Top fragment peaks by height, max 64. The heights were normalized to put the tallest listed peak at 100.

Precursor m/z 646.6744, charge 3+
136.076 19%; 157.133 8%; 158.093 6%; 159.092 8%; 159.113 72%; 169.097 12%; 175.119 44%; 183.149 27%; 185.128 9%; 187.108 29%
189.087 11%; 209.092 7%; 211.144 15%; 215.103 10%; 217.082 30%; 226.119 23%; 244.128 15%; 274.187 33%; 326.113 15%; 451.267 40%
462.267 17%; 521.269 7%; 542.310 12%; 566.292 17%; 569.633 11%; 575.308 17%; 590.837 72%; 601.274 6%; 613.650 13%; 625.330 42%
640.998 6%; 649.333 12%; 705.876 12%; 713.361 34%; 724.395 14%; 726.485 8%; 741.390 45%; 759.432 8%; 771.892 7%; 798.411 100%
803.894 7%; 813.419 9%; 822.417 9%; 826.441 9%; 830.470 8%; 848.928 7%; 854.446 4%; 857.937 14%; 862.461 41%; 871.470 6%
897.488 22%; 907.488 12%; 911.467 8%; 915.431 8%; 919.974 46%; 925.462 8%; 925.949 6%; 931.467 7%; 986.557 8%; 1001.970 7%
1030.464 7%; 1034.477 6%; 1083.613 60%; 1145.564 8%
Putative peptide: VDKNAIREDALFDIYR (prob. 0.99)
Modified residues: none; Formula: C86H136N24O27; Theoretical neutral mass: 1937.0007 Da; Mass error: +0.4 ppm; Share of listed intensity explained: 47%; Bond coverage: 12 of 15; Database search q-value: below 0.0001; Precursor neutral mass: 1937.001 Da; Stretches of unproven order: R7-D9, I14-Y15
What each peak is:
  136.076 imm. Y
  157.133 internal-AI-CO
  158.093 y1-NH3
  175.119 y1
  185.128 internal-AI
  187.108 a2
  215.103 b2
  244.128 internal-DK
  451.267 y3
  521.269 b9++
  566.292 y4
  575.308 y14+++
  613.650 y15+++
  640.998 p-NH3+++
  649.333 y10++
  705.876 y11++
  713.361 y5
  741.390 y12++
  798.411 y13++
  826.441 y6
  862.461 y14++
  897.488 y7
  911.467 y15-NH3++
  919.974 y15++
Likely co-fragmented peptide: LPPGVAGTIVDVR (2+, m/z 647.38): b2 211.144, y2 274.187, y7 759.432, y8 830.470, y10 986.557, y11 1083.613

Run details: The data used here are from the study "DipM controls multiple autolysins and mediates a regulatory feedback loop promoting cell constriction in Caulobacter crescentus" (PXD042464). Sample: Caulobacter vibrioides. Recorded for this sample: strain: NA1000 derivative; material: cells; extract: anti-FLAG co-immunoprecipitation after formaldehyde crosslinking. Proteins were digested with trypsin. Spectra were recorded on Q Exactive Plus using HCD fragmentation.